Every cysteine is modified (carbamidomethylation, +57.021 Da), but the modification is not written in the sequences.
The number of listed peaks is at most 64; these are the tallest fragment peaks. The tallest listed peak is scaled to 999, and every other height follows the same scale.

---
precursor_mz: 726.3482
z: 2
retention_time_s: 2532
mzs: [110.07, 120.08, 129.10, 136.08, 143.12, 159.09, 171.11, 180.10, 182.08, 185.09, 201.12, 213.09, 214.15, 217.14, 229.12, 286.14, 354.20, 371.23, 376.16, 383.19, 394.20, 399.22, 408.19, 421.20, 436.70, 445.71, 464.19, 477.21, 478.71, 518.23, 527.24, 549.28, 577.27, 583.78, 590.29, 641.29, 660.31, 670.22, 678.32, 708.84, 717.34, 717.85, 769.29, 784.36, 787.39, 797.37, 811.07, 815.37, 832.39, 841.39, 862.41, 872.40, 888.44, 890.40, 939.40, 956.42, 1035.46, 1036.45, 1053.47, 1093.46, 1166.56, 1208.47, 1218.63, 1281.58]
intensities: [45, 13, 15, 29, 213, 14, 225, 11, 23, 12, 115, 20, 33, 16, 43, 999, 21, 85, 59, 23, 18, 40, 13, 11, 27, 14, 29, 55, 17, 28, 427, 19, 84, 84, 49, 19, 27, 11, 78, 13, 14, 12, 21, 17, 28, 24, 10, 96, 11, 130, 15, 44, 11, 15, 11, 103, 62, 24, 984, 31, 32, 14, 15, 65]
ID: GLDLPDGGHLTHGY
Reliability: almost certain, 99%
Could also be: none
Mods: none; Molecular formula: C64H94N18O21; Precursor error: -1.5 ppm; Organism: Homo sapiens; Observed mass: 1450.682 Da
Annotation: {"110.07": "immonium H", "136.08": "immonium Y", "143.12": "a(2)", "171.11": "b(2)", "182.08": "y(1)", "185.09": "internal PD-CO", "201.12": "internal LD-CO", "213.09": "internal PD", "229.12": "internal LD", "286.14": "b(3)", "371.23": "a(4)", "376.16": "y(3)", "383.19": "internal LPDG", "399.22": "b(4)", "421.20": "y(8)²⁺", "464.19": "internal PDGGH", "477.21": "y(4)", "478.71": "y(9)²⁺", "518.23": "y(10)-H2O²⁺", "527.24": "y(10)²⁺", "577.27": "internal PDGGHL", "583.78": "y(11)²⁺", "590.29": "y(5)", "641.29": "y(12)²⁺", "717.34": "p-H2O²⁺", "784.36": "y(7)", "841.39": "y(8)", "862.41": "b(9)", "956.42": "y(9)", "1035.46": "y(10)-H2O", "1053.47": "y(10)", "1166.56": "y(11)", "1281.58": "y(12)"}

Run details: Taxonomy: Homo sapiens. Which fragmentation method? HCD.